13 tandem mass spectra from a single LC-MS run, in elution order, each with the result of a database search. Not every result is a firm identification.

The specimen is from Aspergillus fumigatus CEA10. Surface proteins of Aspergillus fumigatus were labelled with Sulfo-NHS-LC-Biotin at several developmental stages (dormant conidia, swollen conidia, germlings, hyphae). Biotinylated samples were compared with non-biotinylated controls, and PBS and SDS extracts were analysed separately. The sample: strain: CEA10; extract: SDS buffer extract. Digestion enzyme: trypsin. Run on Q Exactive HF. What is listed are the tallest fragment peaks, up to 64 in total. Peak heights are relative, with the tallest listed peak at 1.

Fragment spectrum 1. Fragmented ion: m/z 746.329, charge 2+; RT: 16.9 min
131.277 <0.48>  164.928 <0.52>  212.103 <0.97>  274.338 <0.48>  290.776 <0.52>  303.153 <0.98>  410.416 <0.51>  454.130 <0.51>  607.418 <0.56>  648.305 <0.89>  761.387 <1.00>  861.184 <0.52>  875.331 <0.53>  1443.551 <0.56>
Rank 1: PNEM[Oxidation]NEISNANSR
Match probability: 90%
Other possibilities: n/a
Formula: C57H94N20O25S
Bonds covered: 3 of 12
Protein match: Ribosomal protein L19 (KXV57_007576, A0A9P8NFB3)
Precursor neutral mass: 1490.643 Da
Specificity: one end was not made by the enzyme
Residues the ladder does not order: P1-N2, E3-E6, S8-R13
Assigned peaks:
- y7+, 761.387
- b2+, 212.103
- y6+, 648.305

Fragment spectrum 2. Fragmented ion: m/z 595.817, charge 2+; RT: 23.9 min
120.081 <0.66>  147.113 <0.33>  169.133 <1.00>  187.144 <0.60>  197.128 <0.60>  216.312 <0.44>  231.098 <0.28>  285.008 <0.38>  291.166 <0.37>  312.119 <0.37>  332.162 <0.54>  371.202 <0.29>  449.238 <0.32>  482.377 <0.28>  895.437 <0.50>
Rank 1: VPVSESTTVSGK
Match probability: 85%
Other possibilities: n/a
Formula: C50H87N13O20
Bonds covered: 4 of 11
Protein match: F-actin-capping protein subunit alpha (cap1, Q4WMF7)
Precursor neutral mass: 1189.619 Da
Residues the ladder does not order: V1-P2, S4-V9, S10-G11
Assigned peaks:
- a2+, 169.133
- b2+, 197.128
- y9+, 895.437
- y3+, 291.166
- y1+, 147.113

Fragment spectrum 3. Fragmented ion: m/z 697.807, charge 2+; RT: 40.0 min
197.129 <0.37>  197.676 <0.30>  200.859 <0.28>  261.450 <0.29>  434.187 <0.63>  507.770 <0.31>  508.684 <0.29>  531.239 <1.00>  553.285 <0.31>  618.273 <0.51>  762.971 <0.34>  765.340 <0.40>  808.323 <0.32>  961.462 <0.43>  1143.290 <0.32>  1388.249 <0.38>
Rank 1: GDSSSPVFSPN[Deamidated]GDK
Match probability: 75%
Other possibilities: n/a
Precursor neutral mass: 1393.599 Da
Assigned peaks:
- y5+, 531.239
- y4+, 434.187
- y6+, 618.273
- y9+, 961.462
- y7+, 765.340
- int PV, 197.129

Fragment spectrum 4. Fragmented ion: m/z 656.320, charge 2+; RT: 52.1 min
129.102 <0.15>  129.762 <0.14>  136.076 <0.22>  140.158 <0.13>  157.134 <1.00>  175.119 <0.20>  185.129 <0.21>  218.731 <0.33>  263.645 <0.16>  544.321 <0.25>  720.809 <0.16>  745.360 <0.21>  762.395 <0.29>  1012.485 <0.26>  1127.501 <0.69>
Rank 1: AIDSYW[Dioxidation]QQLR
Match probability: 90%
Other possibilities: n/a
Formula: C58H86N16O19
Bonds covered: 5 of 9
Protein match: Pyruvate carboxylase (KXV57_001557, A0A8H4IDC9)
Precursor neutral mass: 1310.625 Da
Residues the ladder does not order: A1-I2, S4-Y5, Q7-L9
Assigned peaks:
- a2+, 157.134
- y5+, 762.395
- y7+, 1012.485
- y4+, 544.321
- imm(Y), 136.076
- y5-NH3+, 745.360
- b2+, 185.129
- y1+, 175.119

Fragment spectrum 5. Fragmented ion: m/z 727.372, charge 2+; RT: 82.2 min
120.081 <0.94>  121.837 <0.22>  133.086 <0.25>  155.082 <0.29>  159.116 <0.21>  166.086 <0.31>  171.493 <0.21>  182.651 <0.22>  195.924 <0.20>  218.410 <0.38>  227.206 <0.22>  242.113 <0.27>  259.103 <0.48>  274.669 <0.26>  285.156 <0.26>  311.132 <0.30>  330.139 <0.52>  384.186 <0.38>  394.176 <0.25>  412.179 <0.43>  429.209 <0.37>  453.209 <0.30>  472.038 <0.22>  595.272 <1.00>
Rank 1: SGNAVVIAFPGSSTF
Match probability: 70%
Other possibilities: n/a
Precursor neutral mass: 1452.729 Da
Assigned peaks:
- y6+, 595.272
- imm(F), 120.081
- b4+, 330.139
- b3+, 259.103
- b5-NH3+, 412.179
- b5+, 429.209
- y1+, 166.086
- int PG, 155.082
- int PGS, 242.113
- int NAV, 285.156

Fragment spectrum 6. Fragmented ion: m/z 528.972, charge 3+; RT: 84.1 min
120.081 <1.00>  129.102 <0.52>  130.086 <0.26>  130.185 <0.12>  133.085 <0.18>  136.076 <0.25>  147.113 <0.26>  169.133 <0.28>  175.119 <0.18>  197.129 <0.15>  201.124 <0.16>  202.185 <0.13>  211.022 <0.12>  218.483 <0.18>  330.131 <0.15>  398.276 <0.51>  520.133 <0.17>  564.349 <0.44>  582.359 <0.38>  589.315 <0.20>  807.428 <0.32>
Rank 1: KAVVPSPVFAEEAIK
Match probability: 90%
Other possibilities: n/a
Formula: C74H121N17O21
Bonds covered: 5 of 14
Protein match: Translation elongation factor eEF-1 subunit gamma (KXV57_000840, A0A229XS32)
Precursor neutral mass: 1583.894 Da
Specificity: one end was not made by the enzyme
Residues the ladder does not order: K1-V4, P5-S6, P7-V8, F9-A10, E11-I14
Assigned peaks:
- imm(F), 120.081
- y1-H2O+, 129.102
- b4+, 398.276
- b6-H2O+, 564.349
- b6+, 582.359
- y7+, 807.428
- int VP-CO, 169.133
- y1-NH3+, 130.086
- y1+, 147.113
- y5+, 589.315
- int AEE, 330.131
- int VP, 197.129

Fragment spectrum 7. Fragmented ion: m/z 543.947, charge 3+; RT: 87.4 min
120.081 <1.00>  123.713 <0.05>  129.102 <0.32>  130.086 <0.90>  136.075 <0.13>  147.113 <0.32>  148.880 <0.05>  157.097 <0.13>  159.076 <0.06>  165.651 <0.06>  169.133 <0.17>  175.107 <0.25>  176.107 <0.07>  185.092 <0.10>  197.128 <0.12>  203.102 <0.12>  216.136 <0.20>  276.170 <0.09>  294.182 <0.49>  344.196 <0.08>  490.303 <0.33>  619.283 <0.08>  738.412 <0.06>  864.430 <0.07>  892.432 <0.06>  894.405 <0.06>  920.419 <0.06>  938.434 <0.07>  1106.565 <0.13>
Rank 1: TTADREFAFTPVFK
Match probability: 90%
Other possibilities: n/a
Formula: C76H112N18O22
Bonds covered: 6 of 13
Protein match: Nephrocystin 3-like N-terminal domain-containing protein (KXV57_000471, A0A9P8N8D5)
Precursor neutral mass: 1628.819 Da
Specificity: one end was not made by the enzyme
Residues the ladder does not order: A3-A8, F9-T10
Assigned peaks:
- imm(F), 120.081
- y1-NH3+, 130.086
- y2+, 294.182
- y4+, 490.303
- y1-H2O+, 129.102
- y1+, 147.113
- a2+, 175.107
- y3++, 197.128
- b2+, 203.102
- b2-H2O+, 185.092
- y2-H2O+, 276.170
- int PVF, 344.196
- y6+, 738.412

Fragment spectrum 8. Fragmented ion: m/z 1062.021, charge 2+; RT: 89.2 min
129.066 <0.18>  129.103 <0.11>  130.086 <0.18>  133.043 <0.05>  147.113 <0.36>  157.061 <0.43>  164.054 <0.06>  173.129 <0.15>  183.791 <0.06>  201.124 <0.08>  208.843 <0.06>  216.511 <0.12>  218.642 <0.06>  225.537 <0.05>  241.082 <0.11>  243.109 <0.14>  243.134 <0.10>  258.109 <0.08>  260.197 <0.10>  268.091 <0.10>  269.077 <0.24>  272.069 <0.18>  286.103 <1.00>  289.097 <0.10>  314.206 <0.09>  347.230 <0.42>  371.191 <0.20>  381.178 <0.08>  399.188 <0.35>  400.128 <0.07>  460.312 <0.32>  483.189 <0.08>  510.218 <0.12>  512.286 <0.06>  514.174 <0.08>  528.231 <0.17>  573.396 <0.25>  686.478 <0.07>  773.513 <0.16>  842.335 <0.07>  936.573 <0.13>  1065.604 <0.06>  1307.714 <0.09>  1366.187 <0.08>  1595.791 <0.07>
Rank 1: [Formyl]-QEIEC[Carbamidomethyl]QNQEYSLLLSIK
Match probability: 85%
Other possibilities: n/a
Formula: C91H147N23O33S
Bonds covered: 13 of 16
Protein match: Keratin, type I cytoskeletal 9 (KRT9, P35527)
Precursor neutral mass: 2122.027 Da
Residues the ladder does not order: C5-Q6, N7-E9
Assigned peaks:
- b2+, 286.103
- b1+, 157.061
- y3+, 347.230
- y1+, 147.113
- b3+, 399.188
- y4+, 460.312
- y5+, 573.396
- b2-NH3+, 269.077
- a3+, 371.191
- a1+, 129.066
- y1-NH3+, 130.086
- b4+, 528.231
- y7+, 773.513
- int SL-CO, 173.129
- int QN, 243.109
- y8+, 936.573
- b4-H2O+, 510.218
- y1-H2O+, 129.103
- b2-H2O+, 268.091
- int C[Carbamidomethyl]Q, 289.097
- y2+, 260.197
- int EI, 243.134
- int SLL, 314.206
- y11+, 1307.714
- int SL, 201.124
- a2+, 258.109
- b3-H2O+, 381.178
- y6+, 686.478
- imm(C(cam)), 133.043

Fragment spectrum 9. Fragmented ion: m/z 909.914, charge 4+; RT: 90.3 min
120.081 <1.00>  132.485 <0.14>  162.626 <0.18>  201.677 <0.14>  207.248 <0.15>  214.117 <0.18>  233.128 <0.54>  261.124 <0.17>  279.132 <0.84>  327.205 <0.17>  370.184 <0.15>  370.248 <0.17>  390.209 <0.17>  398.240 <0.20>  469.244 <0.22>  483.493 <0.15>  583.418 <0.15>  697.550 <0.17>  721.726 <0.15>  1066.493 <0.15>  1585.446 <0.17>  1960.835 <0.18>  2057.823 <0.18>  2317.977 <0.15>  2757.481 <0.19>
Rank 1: AAALAVGYEGAGTVEFIFDNDTGEFFFM[Oxidation]EMNTR
Match probability: 45%
Other possibilities: AAALAVGYEGAGTVEFIFDNDTGEFFFMEM[Oxidation]NTR (15%)
The peaks do not settle the modification site.
Precursor neutral mass: 3635.627 Da
Assigned peaks (best match):
- imm(F), 120.081
- b5+, 398.240
- b3+, 214.117
- b4+, 327.205
- y3+, 390.209
- y4++, 261.124

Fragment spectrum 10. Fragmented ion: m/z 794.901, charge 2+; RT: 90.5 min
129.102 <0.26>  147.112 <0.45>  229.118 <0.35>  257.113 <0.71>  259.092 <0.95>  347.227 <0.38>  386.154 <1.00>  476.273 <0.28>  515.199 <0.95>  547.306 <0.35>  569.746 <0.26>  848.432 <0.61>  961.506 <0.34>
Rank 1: [Formyl]-EVEELLSVDAESLK
Match probability: 90%
Other possibilities: n/a
Formula: C68H113N15O28
Bonds covered: 8 of 13
Protein match: Nephrocystin 3-like N-terminal domain-containing protein (KXV57_000471, A0A9P8N8D5)
Precursor neutral mass: 1587.787 Da
Residues the ladder does not order: E1-V2, S7-D9, S12-L13
Assigned peaks:
- b3+, 386.154
- b4+, 515.199
- int EE, 259.092
- b2+, 257.113
- y8+, 848.432
- y1+, 147.112
- y3+, 347.227
- a2+, 229.118
- y5+, 547.306
- y4+, 476.273
- y1-H2O+, 129.102

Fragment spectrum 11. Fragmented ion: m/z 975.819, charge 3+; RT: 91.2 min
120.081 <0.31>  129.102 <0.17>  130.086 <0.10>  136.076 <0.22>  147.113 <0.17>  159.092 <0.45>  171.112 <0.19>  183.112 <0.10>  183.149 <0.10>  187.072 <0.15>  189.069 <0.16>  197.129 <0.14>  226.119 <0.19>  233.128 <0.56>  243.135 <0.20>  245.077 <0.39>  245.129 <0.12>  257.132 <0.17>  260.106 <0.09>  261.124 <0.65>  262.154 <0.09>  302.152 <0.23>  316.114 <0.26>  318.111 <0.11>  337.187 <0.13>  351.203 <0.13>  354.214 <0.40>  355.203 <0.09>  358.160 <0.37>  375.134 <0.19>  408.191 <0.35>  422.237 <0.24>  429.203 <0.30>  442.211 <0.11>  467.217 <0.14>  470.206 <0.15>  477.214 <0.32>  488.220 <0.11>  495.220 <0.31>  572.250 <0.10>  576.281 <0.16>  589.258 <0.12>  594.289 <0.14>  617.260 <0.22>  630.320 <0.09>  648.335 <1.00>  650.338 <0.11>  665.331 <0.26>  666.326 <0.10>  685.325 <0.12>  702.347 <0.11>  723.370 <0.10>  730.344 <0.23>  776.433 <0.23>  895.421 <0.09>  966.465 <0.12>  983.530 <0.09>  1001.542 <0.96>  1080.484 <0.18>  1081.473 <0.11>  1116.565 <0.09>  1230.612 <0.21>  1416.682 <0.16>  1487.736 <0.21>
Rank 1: IGMADELIPYFSVAWNDPQKPEAGFK as its M+2 isotope
Match probability: 99%
Other possibilities: n/a
Formula: C136H199N31O39S
Bonds covered: 15 of 25
Protein match: Acetyl-CoA carboxylase (CUT6, A0A9P8NP38)
Precursor neutral mass: 2924.435 Da (M+2 peak)
Residues the ladder does not order: I1-G2, A4-D5, I8-V13, P18-Q19, P21-E22, G24-F25
Assigned peaks:
- y6+, 648.335
- y9+, 1001.542
- int PY, 261.124
- int PY-CO, 233.128
- imm(W), 159.092
- int PQK, 354.214
- int DE, 245.077
- int DEL, 358.160
- int PYF, 408.191
- int PYFS, 495.220
- imm(F), 120.081
- int PYFSVA, 665.331
- int ADE, 316.114
- y4+, 422.237
- b3+, 302.152
- y7+, 776.433
- b7+, 730.344
- b6+, 617.260
- imm(Y), 136.076
- y11+, 1230.612
- y13+, 1487.736
- int EL, 243.135
- int PQ, 226.119
- int GMAD, 375.134
- b2+, 171.112
- y1+, 147.113
- y1-H2O+, 129.102
- int GM, 189.069
- y12+, 1416.682
- int AD, 187.072
- b5-H2O+, 470.206
- int PYFSV, 594.289
- y3+, 351.203
- a7+, 702.347
- b5+, 488.220
- int MAD, 318.111
- y1-NH3+, 130.086
- y9-H2O+, 983.530
- y10+, 1116.565
- int GMA, 260.106
- y6-H2O+, 630.320

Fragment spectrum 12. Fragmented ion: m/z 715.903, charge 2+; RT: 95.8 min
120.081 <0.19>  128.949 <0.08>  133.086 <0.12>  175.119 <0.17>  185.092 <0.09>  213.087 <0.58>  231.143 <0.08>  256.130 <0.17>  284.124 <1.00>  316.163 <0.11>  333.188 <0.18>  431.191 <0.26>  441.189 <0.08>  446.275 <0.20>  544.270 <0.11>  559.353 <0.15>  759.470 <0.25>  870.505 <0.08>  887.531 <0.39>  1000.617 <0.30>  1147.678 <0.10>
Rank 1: [Formyl]-SPAFLQSLILSAR
Match probability: 85%
Other possibilities: n/a
Formula: C65H107N17O19
Bonds covered: 9 of 12
Protein match: Nephrocystin 3-like N-terminal domain-containing protein (KXV57_000471, A0A9P8N8D5)
Precursor neutral mass: 1429.791 Da
Residues the ladder does not order: S1-P2, S7-L8, S11-A12
Assigned peaks:
- b3+, 284.124
- b2+, 213.087
- y8+, 887.531
- y9+, 1000.617
- b4+, 431.191
- y7+, 759.470
- y4+, 446.275
- imm(F), 120.081
- y3+, 333.188
- y1+, 175.119
- a3+, 256.130
- y5+, 559.353
- y3-NH3+, 316.163
- b5+, 544.270
- y10+, 1147.678
- a2+, 185.092
- y8-NH3+, 870.505

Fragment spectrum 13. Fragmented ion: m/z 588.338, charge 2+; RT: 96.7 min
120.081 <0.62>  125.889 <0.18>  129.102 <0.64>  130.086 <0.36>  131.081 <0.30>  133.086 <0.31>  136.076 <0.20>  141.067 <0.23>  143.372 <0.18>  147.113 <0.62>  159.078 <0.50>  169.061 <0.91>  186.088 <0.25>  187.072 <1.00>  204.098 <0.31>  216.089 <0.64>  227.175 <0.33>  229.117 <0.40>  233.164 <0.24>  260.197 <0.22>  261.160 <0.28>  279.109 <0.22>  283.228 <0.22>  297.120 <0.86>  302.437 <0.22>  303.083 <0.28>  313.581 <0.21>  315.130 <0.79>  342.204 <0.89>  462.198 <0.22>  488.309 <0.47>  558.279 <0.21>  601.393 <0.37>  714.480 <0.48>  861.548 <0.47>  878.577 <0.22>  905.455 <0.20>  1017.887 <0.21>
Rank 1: [Formyl]-SAQFLLDLLK
Match probability: 85%
Other possibilities: n/a
Formula: C55H90N12O16
Bonds covered: 7 of 9
Protein match: Large ribosomal subunit protein uL22 (rpl17, Q6MY48)
Precursor neutral mass: 1174.661 Da
Residues the ladder does not order: S1-A2, D7-L8
Assigned peaks:
- b2+, 187.072
- b2-H2O+, 169.061
- int LLD, 342.204
- b3-H2O+, 297.120
- b3+, 315.130
- y1-H2O+, 129.102
- imm(F), 120.081
- y1+, 147.113
- a2+, 159.078
- y6+, 714.480
- y4+, 488.309
- y7+, 861.548
- int LD, 229.117
- y5+, 601.393
- y1-NH3+, 130.086
- int LL, 227.175
- int FL, 261.160
- int FL-CO, 233.164
- y2+, 260.197
- b4+, 462.198